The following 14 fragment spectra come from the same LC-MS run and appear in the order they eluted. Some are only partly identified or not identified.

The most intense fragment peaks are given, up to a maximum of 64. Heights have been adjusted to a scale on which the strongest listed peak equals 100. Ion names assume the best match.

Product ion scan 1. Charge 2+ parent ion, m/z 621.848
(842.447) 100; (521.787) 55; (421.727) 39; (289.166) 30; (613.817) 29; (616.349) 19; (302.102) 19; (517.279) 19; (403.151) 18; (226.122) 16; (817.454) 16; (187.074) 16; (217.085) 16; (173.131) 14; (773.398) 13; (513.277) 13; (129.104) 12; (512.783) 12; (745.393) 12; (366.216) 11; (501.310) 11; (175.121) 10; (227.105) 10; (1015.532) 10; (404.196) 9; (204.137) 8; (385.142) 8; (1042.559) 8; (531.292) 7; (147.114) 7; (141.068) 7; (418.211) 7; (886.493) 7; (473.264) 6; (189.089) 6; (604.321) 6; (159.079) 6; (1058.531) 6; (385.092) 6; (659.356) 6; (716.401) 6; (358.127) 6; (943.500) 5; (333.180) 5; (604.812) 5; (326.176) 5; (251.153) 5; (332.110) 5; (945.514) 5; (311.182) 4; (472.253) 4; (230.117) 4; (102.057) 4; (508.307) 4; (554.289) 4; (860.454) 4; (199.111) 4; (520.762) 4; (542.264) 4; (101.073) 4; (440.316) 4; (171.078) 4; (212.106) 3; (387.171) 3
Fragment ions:
- 147.114: y(1) +K
- 204.137: y(2) +G
- 501.310: y(5) +PSI
- 716.401: y(7) +SQ
- 817.454: y(8) +T
- 945.514: y(9) +Q
- 473.264: y(9)²⁺
- 1042.559: y(10) +P
- 521.787: y(10)²⁺
- 129.104: y(1)-H2O
- 512.783: y(10)-H2O²⁺
- 513.277: y(10)-NH3²⁺
- 173.131: a(2)
- 542.264: internal PQTSQ
- 101.073: immonium Q
What it could be: {"SLPQTSQPSIGK": 0.99}
Theoretical neutral mass: 1241.6616 Da
Order not fixed by the main ion series: S1-L2, S6-Q7, P8-I10

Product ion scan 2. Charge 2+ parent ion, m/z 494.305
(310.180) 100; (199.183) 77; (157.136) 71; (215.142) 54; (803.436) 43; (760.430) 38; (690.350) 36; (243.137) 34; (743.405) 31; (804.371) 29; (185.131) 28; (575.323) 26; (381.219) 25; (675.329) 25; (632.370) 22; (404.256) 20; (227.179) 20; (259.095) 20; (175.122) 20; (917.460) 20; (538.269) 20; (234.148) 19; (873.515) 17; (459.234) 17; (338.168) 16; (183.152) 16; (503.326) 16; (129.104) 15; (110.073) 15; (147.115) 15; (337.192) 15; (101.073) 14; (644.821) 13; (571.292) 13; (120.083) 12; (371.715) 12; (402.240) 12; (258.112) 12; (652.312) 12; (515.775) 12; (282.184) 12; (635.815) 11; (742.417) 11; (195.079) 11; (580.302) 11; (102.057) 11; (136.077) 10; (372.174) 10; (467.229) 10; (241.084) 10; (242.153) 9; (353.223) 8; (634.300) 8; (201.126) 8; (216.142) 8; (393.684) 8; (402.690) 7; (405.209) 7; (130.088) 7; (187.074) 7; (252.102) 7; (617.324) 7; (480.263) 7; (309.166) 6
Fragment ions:
- 147.115: y(1) +K
- 234.148: y(2) +S
- 404.256: y(4) +GL
- 503.326: y(5) +V
- 632.370: y(6) +E
- 760.430: y(7) +Q
- 873.515: y(8) +L
- 227.179: b(2) +IL
- 129.104: y(1)-H2O
- 130.088: y(1)-NH3
- 742.417: y(7)-H2O
- 743.405: y(7)-NH3
- 371.715: y(7)-H2O²⁺
- 199.183: a(2)
- 101.073: immonium Q
- 102.057: immonium E
What it could be: {"ILQEVGLSK as its M+1 isotope": 0.99}
Theoretical neutral mass: 985.5808 Da
Order not fixed by the main ion series: G6-L7

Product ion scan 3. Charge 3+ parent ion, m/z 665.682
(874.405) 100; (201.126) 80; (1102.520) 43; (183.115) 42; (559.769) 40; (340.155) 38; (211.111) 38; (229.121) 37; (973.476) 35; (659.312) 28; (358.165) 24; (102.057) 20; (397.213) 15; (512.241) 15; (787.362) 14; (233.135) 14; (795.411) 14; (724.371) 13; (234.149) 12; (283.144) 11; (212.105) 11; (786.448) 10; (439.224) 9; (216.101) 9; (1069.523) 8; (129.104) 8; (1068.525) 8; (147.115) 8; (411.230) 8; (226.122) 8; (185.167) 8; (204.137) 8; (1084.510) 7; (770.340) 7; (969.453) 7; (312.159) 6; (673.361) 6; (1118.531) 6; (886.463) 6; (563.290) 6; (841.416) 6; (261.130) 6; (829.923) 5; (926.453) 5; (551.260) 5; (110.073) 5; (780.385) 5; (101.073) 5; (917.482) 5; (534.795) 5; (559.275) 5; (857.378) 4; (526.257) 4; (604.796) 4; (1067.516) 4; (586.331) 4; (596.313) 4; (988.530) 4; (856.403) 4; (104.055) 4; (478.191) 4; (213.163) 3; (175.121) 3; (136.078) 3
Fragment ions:
- 147.115: y(1) +K
- 204.137: y(2) +G
- 596.313: y(5) +TYQ
- 724.371: y(7) +GA
- 795.411: y(8) +A
- 926.453: y(9) +M
- 604.796: y(12)²⁺ +PNA
- 201.126: b(2) +SL
- 673.361: b(6)
- 786.448: b(7) +I
- 534.795: b(10)²⁺ +PNA
- 129.104: y(1)-H2O
- 183.115: b(2)-H2O
- 283.144: internal PNA
- 101.073: immonium Q
- 104.055: immonium M
- 136.078: immonium Y
What it could be: {"SLKDTQIPNAMAGATYQGK as its M+1 isotope": 0.99}
Theoretical neutral mass: 1992.9939 Da
Protein match: Extracellular solute-binding protein (C122C_0553, A0A9Q3XTF9)
Order not fixed by the main ion series: S1-L2, K3-Q6, P8-A10, G13-A14, T15-Q17

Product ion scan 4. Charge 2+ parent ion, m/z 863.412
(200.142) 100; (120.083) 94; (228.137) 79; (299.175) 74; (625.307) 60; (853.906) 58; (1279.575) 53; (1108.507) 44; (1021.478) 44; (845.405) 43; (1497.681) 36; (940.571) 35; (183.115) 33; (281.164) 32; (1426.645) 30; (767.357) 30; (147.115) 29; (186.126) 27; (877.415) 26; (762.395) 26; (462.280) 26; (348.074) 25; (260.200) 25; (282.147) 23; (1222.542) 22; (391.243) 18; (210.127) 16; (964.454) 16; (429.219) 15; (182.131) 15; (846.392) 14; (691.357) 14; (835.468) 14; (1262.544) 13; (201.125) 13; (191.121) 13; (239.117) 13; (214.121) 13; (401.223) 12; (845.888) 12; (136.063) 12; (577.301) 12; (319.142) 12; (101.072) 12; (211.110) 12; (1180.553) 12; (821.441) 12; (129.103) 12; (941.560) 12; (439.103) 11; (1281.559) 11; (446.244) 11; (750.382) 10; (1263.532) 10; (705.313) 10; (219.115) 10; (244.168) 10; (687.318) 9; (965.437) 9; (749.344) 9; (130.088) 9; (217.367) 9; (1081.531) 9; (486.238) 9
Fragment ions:
- 147.115: y(1) +K
- 260.200: y(2) +I
- 391.243: y(3) +M
- 462.280: y(4) +A
- 691.357: y(6) +ND
- 762.395: y(7) +A
- 877.415: y(8) +D
- 964.454: y(9) +S
- 1021.478: y(10) +G
- 1108.507: y(11) +S
- 1222.542: y(12) +N
- 1279.575: y(13) +G
- 1426.645: y(14) +F
- 1497.681: y(15) +A
- 749.344: y(15)²⁺
- 228.137: b(2) +QV
- 299.175: b(3) +A
- 446.244: b(4) +F
- 1263.532: b(13)
- 129.103: y(1)-H2O
- 130.088: y(1)-NH3
- 1262.544: y(13)-NH3
- 705.313: y(14)-NH3²⁺
- 210.127: b(2)-H2O
- 211.110: b(2)-NH3
- 281.164: b(3)-H2O
- 282.147: b(3)-NH3
- 429.219: b(4)-NH3
- 486.238: b(5)-NH3
- 687.318: b(7)-NH3
- 101.072: a(1)
- 200.142: a(2)
- 853.906: p-H2O²⁺
- 191.121: internal AF-CO
- 219.115: internal AF
- 319.142: internal FGN
- 120.083: immonium F
What it could be: {"QVAFGNSGSDANDAMIK as its M+1 isotope": 0.99}
Theoretical neutral mass: 1723.7835 Da
Order not fixed by the main ion series: Q1-V2, N12-D13

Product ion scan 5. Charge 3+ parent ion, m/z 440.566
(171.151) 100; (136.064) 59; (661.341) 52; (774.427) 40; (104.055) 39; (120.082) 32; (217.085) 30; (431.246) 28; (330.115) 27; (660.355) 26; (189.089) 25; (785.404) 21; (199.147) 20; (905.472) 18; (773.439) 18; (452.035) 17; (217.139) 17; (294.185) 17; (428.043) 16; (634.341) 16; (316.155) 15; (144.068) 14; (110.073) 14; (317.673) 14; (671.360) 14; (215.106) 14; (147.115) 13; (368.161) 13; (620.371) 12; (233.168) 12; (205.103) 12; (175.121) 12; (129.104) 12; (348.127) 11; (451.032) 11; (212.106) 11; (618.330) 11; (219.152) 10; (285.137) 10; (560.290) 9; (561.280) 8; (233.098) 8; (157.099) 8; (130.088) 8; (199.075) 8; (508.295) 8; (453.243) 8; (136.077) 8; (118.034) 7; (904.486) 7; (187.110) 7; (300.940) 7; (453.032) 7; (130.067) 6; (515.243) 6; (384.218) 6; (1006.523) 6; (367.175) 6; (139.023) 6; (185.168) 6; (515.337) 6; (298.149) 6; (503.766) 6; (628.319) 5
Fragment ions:
- 147.115: y(1) +K
- 294.185: y(2) +F
- 431.246: y(3) +H
- 560.290: y(4) +Q[Deamidated]
- 661.341: y(5) +T
- 774.427: y(6) +I
- 905.472: y(7) +M
- 453.243: y(7)²⁺
- 1006.523: y(8) +T
- 503.766: y(8)²⁺
- 561.280: y(9)²⁺ +D
- 199.147: b(2) +VV
- 129.104: y(1)-H2O
- 130.088: y(1)-NH3
- 171.151: a(2)
- 316.155: internal VDT
- 330.115: internal DTM-H2O
- 348.127: internal DTM
- 368.161: internal TQ[Deamidated]H
- 104.055: immonium M
- 110.073: immonium H
- 120.082: immonium F
What it could be: {"VVDTMITQ[Deamidated]HFK": 0.99}
Theoretical neutral mass: 1318.6591 Da
Order not fixed by the main ion series: none

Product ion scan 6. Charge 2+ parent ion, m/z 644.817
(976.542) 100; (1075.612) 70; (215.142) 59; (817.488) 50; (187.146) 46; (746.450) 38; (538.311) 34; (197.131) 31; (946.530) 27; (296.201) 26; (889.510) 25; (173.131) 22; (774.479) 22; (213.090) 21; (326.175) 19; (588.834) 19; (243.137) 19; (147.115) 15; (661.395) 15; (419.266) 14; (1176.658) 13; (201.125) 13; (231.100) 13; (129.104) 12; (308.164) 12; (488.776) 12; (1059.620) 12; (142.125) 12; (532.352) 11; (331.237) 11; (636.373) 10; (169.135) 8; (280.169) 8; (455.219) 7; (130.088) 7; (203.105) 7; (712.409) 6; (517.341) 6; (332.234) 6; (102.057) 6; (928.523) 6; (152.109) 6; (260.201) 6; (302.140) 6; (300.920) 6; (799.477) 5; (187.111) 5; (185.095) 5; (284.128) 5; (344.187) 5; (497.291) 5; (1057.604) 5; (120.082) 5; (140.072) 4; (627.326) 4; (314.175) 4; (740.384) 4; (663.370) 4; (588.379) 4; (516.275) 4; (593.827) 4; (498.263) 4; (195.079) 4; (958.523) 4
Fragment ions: none
What it could be: no reliable match

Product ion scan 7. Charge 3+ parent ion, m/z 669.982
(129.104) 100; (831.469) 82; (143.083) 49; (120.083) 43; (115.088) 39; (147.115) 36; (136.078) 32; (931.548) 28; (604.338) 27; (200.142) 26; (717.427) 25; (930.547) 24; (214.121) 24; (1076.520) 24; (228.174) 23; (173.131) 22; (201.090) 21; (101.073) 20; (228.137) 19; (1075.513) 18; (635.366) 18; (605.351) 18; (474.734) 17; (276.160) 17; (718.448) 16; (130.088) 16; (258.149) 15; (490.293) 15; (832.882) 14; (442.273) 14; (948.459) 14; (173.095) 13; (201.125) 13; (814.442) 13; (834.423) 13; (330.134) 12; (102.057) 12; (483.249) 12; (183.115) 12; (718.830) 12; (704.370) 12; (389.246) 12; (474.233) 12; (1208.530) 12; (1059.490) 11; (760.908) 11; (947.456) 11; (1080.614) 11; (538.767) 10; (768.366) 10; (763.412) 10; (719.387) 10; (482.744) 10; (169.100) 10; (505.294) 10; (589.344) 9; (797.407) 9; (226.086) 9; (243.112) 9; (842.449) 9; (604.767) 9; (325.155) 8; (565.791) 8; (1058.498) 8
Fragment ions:
- 147.115: y(1) +K
- 1208.530: y(10)
- 604.767: y(10)²⁺
- 718.830: y(12)²⁺ +N[Deamidated]I
- 768.366: y(13)²⁺ +V
- 832.882: y(14)²⁺ +E
- 143.083: b(2) +AA
- 214.121: b(3) +A
- 129.104: y(1)-H2O
- 130.088: y(1)-NH3
- 325.155: b(4)-H2O
- 115.088: a(2)
- 102.057: immonium E
What it could be: {"AAAEEVN[Deamidated]ISEDHIM[Oxidation]MAMK as its M+1 isotope": 0.60, "another sequence or form": 0.40}

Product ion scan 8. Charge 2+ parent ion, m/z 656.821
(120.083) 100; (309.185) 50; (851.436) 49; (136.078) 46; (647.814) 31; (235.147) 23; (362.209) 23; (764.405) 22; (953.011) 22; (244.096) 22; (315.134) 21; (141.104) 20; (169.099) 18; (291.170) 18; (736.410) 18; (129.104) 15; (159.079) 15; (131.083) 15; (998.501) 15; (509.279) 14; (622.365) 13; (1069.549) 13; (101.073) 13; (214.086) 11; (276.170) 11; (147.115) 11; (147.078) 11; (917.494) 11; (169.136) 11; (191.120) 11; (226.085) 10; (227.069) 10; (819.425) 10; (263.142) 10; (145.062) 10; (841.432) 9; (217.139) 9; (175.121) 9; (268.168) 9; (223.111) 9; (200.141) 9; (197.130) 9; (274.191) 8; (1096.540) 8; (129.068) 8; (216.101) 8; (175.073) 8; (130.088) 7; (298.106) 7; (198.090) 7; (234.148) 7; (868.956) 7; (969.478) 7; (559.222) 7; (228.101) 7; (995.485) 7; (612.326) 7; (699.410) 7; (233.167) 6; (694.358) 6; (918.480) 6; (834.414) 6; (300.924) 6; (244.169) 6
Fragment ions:
- 147.115: y(1) +K
- 234.148: y(2) +S
- 291.170: y(3) +G
- 362.209: y(4) +A
- 509.279: y(5) +F
- 622.365: y(6) +L
- 736.410: y(7) +N
- 851.436: y(8) +N[Deamidated]
- 998.501: y(9) +F
- 1069.549: y(10) +A
- 244.096: b(2) +QD
- 315.134: b(3) +A
- 129.104: y(1)-H2O
- 130.088: y(1)-NH3
- 834.414: y(8)-NH3
- 226.085: b(2)-H2O
- 227.069: b(2)-NH3
- 298.106: b(3)-NH3
- 559.222: b(5)-H2O
- 101.073: a(1)
- 216.101: a(2)
- 647.814: p-H2O²⁺
- 129.068: internal AG
- 145.062: internal GS
- 120.083: immonium F
What it could be: {"QDAFN[Deamidated]NLFAGSK": 0.90, "QDAFNN[Deamidated]LFAGSK": 0.05}
Localization is not certain.
Theoretical neutral mass: 1311.6095 Da
Order not fixed by the main ion series: Q1-D2

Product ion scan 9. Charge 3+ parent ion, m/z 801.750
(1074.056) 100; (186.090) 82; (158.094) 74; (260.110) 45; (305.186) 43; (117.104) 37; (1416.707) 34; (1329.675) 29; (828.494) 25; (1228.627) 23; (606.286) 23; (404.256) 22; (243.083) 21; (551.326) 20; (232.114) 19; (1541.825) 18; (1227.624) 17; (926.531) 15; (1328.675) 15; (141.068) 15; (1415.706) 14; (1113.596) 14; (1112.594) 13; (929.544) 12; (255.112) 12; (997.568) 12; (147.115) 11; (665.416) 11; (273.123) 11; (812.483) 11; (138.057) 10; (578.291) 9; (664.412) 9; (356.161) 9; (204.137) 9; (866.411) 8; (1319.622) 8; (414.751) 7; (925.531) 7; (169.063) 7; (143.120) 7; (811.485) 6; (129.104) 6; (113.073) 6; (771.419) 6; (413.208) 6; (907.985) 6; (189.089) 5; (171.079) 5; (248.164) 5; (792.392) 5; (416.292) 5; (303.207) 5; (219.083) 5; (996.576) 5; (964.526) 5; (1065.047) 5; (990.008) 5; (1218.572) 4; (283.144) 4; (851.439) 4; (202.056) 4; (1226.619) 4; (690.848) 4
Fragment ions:
- 147.115: y(1) +K
- 851.439: y(14)²⁺
- 907.985: y(15)²⁺ +I
- 964.526: y(16)²⁺ +L
- 219.083: b(2) +AM[Oxidation]
- 129.104: y(1)-H2O
- 283.144: b(3)-CH4SO
What it could be: {"AM[Oxidation]QQLIDEQRPIDMLTLQDK as its M+1 isotope": 0.70, "another sequence or form": 0.30}

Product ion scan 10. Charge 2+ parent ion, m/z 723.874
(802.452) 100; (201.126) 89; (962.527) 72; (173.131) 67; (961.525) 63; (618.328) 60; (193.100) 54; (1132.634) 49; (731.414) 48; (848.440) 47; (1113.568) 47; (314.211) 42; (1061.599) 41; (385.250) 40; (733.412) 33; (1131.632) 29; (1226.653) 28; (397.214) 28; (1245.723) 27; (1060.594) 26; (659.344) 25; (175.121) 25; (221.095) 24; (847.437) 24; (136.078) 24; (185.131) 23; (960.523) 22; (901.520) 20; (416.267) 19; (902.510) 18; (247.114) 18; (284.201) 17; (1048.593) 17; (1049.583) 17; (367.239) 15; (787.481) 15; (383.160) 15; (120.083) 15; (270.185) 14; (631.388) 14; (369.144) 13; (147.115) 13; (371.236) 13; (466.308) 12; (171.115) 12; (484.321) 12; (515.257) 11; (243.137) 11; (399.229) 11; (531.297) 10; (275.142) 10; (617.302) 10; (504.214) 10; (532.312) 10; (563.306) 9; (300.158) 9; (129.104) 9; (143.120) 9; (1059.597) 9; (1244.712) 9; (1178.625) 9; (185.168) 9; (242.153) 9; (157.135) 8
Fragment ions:
- 175.121: y(1) +R
- 416.267: y(3) +IQ
- 531.297: y(4) +D
- 618.328: y(5) +S
- 731.414: y(6) +I
- 802.452: y(7) +A
- 901.520: y(8) +V
- 1113.568: y(10) +D[Dehydrated]D
- 1226.653: y(11) +I
- 221.095: b(2) +GY
- 193.100: a(2)
- 284.201: internal VAI
- 371.236: internal VAIS
- 383.160: internal D[Dehydrated]DVA
- 399.229: internal DVAI
- 136.078: immonium Y
What it could be: {"GYID[Dehydrated]DVAISDIQR": 0.45, "GYIDD[Dehydrated]VAISDIQR": 0.45}
Localization is not certain.

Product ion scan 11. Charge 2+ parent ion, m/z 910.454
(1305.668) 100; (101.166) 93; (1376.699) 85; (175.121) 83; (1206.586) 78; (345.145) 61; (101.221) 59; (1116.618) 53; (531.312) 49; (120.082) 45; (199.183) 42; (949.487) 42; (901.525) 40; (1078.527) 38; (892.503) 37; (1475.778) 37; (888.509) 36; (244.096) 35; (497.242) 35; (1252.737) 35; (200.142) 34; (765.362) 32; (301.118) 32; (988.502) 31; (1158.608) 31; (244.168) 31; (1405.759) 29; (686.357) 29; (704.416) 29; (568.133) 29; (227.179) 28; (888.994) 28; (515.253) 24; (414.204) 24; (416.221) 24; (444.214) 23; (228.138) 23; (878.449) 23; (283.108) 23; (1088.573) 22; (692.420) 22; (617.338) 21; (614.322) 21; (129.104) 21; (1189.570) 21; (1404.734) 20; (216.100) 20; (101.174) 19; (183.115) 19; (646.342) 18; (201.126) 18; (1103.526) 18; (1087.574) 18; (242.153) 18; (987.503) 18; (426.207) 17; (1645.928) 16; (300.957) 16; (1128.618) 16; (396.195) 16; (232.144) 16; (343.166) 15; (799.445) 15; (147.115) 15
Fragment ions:
- 175.121: y(1) +R
- 765.362: y(6)
- 878.449: y(7) +I
- 949.487: y(8) +A
- 1078.527: y(9) +E
- 1206.586: y(10) +Q
- 1305.668: y(11) +V
- 1376.699: y(12) +A
- 1475.778: y(13) +V
- 216.100: b(2) +TN
- 345.145: b(3) +Q[Deamidated]
- 444.214: b(4) +V
- 515.253: b(5) +A
- 614.322: b(6) +V
- 1189.570: y(10)-NH3
- 426.207: b(4)-H2O
- 497.242: b(5)-H2O
- 416.221: a(4)
- 343.166: internal NQ[Deamidated]V
- 414.204: internal NQ[Deamidated]VA
- 120.082: immonium F
What it could be: {"TNQ[Deamidated]VAVQEAIQEFADR": 0.55, "TN[Deamidated]QVAVQEAIQEFADR": 0.45}
Localization is not certain.

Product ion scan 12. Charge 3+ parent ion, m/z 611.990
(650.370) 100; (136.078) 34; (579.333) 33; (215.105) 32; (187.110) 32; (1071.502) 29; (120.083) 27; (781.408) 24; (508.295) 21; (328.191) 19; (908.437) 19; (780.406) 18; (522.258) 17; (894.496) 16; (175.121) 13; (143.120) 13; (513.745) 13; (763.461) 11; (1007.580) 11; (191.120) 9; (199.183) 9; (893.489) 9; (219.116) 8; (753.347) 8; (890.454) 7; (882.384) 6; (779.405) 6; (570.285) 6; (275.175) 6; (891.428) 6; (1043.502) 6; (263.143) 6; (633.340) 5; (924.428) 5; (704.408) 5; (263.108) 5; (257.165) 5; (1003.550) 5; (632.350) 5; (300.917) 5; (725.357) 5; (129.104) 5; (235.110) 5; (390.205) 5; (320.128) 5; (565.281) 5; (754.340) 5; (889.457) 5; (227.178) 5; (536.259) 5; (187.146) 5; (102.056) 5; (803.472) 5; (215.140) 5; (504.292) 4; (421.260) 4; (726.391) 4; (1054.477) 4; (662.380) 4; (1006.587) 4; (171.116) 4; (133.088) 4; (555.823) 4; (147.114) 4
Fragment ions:
- 175.121: y(1) +R
- 421.260: y(3) +FV
- 508.295: y(4) +S
- 579.333: y(5) +A
- 650.370: y(6) +A
- 763.461: y(7) +I
- 908.437: b(8)
- 1071.502: b(9) +Y
- 536.259: b(9)²⁺
- 257.165: y(2)-NH3
- 633.340: y(6)-NH3
- 1054.477: b(9)-NH3
- 1043.502: a(9)
- 143.120: internal GL-CO
- 171.116: internal GL
- 235.110: internal SF
- 504.292: internal INYI
- 120.083: immonium F
- 136.078: immonium Y
What it could be: {"FGLDHE[Dehydrated]INYIAASFVR": 0.20, "FGLD[Dehydrated]HEINYIAASFVR": 0.15, "another sequence or form": 0.65}
Localization is not certain.

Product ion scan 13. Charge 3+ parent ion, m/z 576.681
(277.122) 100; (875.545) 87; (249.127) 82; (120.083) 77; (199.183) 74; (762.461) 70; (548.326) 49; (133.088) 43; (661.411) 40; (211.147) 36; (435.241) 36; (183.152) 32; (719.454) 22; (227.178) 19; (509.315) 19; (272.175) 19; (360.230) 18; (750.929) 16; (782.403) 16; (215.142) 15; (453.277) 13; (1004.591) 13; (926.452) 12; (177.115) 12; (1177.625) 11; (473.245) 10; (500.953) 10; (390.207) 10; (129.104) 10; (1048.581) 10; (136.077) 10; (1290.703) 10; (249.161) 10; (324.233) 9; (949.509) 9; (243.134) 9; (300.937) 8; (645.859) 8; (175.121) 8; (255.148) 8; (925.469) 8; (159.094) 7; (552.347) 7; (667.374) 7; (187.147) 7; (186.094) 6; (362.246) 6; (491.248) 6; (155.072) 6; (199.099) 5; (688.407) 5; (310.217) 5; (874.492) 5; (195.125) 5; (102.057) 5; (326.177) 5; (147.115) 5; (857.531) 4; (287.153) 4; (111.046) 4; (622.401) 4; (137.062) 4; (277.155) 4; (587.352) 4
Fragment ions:
- 147.115: y(1) +K
- 362.246: y(3) +SK
- 509.315: y(4) +F
- 622.401: y(5) +I
- 719.454: y(6) +P
- 360.230: y(6)²⁺
- 949.509: y(8) +DD
- 1048.581: y(9) +V
- 1177.625: y(10) +E
- 1290.703: y(11) +I
- 645.859: y(11)²⁺
- 750.929: y(13)²⁺ +PL
- 500.953: y(13)³⁺
- 227.178: b(2) +LI
- 324.233: b(3) +P
- 129.104: y(1)-H2O
- 199.183: a(2)
- 326.177: internal DPI
- 453.277: internal PLIE
- 473.245: internal DPIF
- 552.347: internal PLIEV
- 667.374: internal PLIEVD
- 102.057: immonium E
- 120.083: immonium F
What it could be: {"LIPLIEVDDPIFSKK as its M+1 isotope": 0.99}
Theoretical neutral mass: 1725.9917 Da
Order not fixed by the main ion series: S13-K14

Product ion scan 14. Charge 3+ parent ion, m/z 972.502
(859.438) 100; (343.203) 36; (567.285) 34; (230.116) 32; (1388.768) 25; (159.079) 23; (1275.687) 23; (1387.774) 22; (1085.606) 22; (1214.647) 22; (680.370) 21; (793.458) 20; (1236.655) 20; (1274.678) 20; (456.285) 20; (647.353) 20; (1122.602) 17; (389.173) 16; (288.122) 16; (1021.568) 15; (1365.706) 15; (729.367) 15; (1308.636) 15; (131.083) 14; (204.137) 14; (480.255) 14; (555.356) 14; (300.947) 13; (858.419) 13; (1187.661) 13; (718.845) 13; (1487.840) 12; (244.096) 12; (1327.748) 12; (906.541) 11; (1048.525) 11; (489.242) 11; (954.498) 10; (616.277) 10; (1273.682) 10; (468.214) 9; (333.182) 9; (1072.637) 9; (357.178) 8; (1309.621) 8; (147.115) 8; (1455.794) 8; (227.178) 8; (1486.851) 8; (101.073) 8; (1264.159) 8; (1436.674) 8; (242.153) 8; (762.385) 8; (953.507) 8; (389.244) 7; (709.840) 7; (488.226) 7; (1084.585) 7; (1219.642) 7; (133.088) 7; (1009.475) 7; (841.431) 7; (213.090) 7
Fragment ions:
- 147.115: y(1) +K
- 204.137: y(2) +G
- 333.182: y(3) +E
- 480.255: y(4) +F
- 567.285: y(5) +S
- 680.370: y(6) +L
- 793.458: y(7) +L
- 906.541: y(8) +I
- 1021.568: y(9) +D
- 1236.655: y(11) +NT
- 1365.706: y(12) +E
- 953.507: y(17)²⁺
- 159.079: b(2) +SA
- 288.122: b(3) +E
- 389.173: b(4) +T
- 1009.475: b(10)
- 1308.636: b(13) +LGE
- 1436.674: b(14) +Q
- 718.845: b(14)²⁺
- 1219.642: y(11)-NH3
- 859.438: y(15)-H2O²⁺
- 468.214: b(5)-H2O
- 709.840: b(14)-H2O²⁺
- 131.083: a(2)
- 227.178: internal IL
- 242.153: internal QL
- 244.096: internal EN
- 101.073: immonium Q
What it could be: {"SAETPSAHIDLGEQLENTDILLSFEGK as its M+1 isotope": 0.99}
Theoretical neutral mass: 2913.4244 Da
Protein match: Helix-turn-helix transcriptional regulator (C122C_1467, A0A9Q3SU29)
Order not fixed by the main ion series: S1-A2, P5-D10, L11-E13, N17-T18

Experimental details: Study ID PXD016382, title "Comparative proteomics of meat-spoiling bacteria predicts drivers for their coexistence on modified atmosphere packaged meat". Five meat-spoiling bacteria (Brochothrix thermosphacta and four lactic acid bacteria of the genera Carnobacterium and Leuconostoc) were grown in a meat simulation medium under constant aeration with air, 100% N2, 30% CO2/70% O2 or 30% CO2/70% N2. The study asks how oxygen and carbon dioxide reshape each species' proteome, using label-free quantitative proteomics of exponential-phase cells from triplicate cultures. Recorded for this sample: material: bacterial cells; medium: meat simulation medium; time: exponential growth phase. The protease used was trypsin. Setup: Q Exactive HF-X, HCD.